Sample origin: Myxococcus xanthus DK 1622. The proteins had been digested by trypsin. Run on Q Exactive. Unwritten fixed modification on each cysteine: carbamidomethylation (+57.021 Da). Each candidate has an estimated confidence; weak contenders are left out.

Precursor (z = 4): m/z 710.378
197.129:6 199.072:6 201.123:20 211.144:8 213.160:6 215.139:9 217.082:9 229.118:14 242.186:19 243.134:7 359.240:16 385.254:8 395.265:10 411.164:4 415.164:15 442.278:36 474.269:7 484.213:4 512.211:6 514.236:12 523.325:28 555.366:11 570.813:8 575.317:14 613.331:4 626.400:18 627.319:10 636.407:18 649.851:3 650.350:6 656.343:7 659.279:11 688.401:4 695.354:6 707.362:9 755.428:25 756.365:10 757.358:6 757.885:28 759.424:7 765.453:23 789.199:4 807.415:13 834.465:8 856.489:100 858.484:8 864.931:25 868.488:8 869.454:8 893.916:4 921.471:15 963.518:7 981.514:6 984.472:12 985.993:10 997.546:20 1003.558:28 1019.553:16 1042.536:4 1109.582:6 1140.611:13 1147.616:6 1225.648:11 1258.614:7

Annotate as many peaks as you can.
856.489 is y8 | 1003.558 is y9 | 757.885 is y14++ | 864.931 is y16++ | 201.123 is internal-VT | 997.546 is b9 | 242.186 is b2 | 359.240 is y3 | 415.164 is internal-PGME | 921.471 is y17++ | 229.118 is internal-EV | 575.317 is y5 | 807.415 is y15++ | 1140.611 is y10 | 514.236 is internal-PGMEV | 1225.648 is b11 | 627.319 is internal-PGMEVL | 985.993 is y18++ | 217.082 is internal-TN[Deamidated] | 215.139 is internal-LT | 707.362 is y13++ | 570.813 is y10++ | 868.488 is b8 | 656.343 is b6 | 243.134 is internal-LE | 474.269 is y4 | 759.424 is y7 | 197.129 is internal-LT-H2O | 213.160 is internal-VL | 695.354 is y19+++ | 199.072 is internal-TN[Deamidated]-H2O | 613.331 is b11++ | 1042.536 is y19++ | 688.401 is y6 | 411.164 is internal-N[Deamidated]SAH | 649.851 is y12++

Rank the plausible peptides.
LKPGMEVLELDVTN[Deamidated]SAHFPALTDALR - 85%

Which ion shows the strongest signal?
You are looking at y8 at m/z 856.489, which corresponds to the last 8 residues (PALTDALR), charge 1+.

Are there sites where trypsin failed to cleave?
No missed cleavages.

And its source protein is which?
Enoyl-[acyl-carrier-protein] reductase [NADH] (MXAN_6034, Q1CZK4), residues 53 to 78.

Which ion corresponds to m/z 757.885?
m/z: 757.885 | Ion: y14++ | Description: the last 14 residues (TNSAHFPALTDALR), charge 2+